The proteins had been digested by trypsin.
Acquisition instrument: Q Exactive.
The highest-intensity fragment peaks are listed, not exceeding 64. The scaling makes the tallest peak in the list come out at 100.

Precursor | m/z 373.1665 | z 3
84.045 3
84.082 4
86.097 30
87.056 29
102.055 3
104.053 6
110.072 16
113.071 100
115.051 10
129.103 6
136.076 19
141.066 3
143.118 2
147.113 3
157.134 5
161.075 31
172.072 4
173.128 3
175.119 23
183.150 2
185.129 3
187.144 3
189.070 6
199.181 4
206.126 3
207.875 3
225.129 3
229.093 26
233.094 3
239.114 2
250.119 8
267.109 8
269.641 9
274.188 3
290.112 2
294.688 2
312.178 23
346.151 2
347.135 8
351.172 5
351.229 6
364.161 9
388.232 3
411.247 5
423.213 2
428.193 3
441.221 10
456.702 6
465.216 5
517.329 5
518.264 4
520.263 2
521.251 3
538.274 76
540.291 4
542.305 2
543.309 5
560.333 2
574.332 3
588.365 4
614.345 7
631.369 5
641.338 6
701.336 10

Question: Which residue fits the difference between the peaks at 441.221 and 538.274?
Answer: A gap of 97.053 fits proline (P), residue mass 97.053.

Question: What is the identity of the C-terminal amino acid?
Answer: R = arginine.

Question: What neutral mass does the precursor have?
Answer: 1116.478 Da = 3 × (m/z − 1.00728).

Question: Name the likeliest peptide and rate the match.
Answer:
#1 GMGGNYPEHR - high, 99%

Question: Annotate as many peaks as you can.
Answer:
m/z 175.119: y1
m/z 312.178: y2
m/z 441.221: y3
m/z 538.274: y4
m/z 269.641: y4²⁺
m/z 701.336: y5
m/z 351.172: y5²⁺
m/z 465.216: y8²⁺
m/z 189.070: b2
m/z 423.213: y3-H2O
m/z 520.263: y4-H2O
m/z 521.251: y4-NH3
m/z 428.193: y7-NH3²⁺
m/z 456.702: y8-NH3²⁺
m/z 161.075: a2
m/z 115.051: internal GG
m/z 172.072: internal GN
m/z 229.093: internal GGN
m/z 239.114: internal EH-CO
m/z 267.109: internal EH
m/z 346.151: internal PEH-H2O
m/z 364.161: internal PEH
m/z 84.045: imm E-H2O
m/z 87.056: imm N
m/z 102.055: imm E
m/z 104.053: imm M
m/z 110.072: imm H
m/z 136.076: imm Y

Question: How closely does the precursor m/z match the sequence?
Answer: The theoretical m/z is 373.1663, which gives an error of +0.5 ppm.

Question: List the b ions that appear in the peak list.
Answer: b2.

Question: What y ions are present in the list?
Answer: y1, y2, y3, y4, y5 and y8.